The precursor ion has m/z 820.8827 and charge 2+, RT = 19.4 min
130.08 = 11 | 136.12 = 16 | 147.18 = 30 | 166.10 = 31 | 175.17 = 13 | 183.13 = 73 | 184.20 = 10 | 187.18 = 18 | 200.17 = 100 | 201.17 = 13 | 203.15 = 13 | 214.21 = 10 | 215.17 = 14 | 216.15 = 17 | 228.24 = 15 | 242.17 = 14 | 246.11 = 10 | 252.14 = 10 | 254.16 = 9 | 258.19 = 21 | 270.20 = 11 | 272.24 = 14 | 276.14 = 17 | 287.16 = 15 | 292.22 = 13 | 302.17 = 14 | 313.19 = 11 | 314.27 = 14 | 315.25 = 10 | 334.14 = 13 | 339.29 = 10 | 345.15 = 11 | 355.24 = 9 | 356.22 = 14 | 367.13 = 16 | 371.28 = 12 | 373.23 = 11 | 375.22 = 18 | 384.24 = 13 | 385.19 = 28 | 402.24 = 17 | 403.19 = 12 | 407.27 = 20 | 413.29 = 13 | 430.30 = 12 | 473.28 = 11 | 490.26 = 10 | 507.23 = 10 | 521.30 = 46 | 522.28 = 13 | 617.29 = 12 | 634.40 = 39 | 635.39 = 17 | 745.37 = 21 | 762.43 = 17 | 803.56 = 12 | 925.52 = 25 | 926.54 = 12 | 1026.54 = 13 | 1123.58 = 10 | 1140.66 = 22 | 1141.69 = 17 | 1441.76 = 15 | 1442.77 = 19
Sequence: AQSDVNTYQLNMEK
Estimated confidence: 99%
Elemental formula: C68H109N19O26S
Error: -0.2 ppm
Intensity explained: 54%
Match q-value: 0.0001
Source protein: Kinectin isoform X1 (LOC409414, A0A7M7L2R2)
Location: 690-703
Measured neutral mass: 1639.751 Da
Residues the ladder does not order: A1-Q2
Matched peaks: b2 at 200.17, b2-NH3 at 183.13, y4 at 521.30, y5 at 634.40, y1 at 147.18, b4-NH3 at 385.19, y7 at 925.52, y9 at 1140.66, y2-H2O at 258.19, y3 at 407.27, y6 at 762.43, y9 isotope at 1141.69, y2 at 276.14, b4 at 402.24, y5 isotope at 635.39, immonium Y at 136.12, y12 at 1441.76, b3 at 287.16, b4-H2O at 384.24, y4 isotope at 522.28, y8 at 1026.54, y7 isotope at 926.54, b3-NH3 at 270.20, a5 at 473.28, y9-NH3 at 1123.58

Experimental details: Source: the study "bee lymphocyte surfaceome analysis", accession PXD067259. Sample: Apis mellifera. Protease: trypsin. Run on Orbitrap Exploris 240, fragmented with HCD. Fragment tolerance: 0.5 m/z.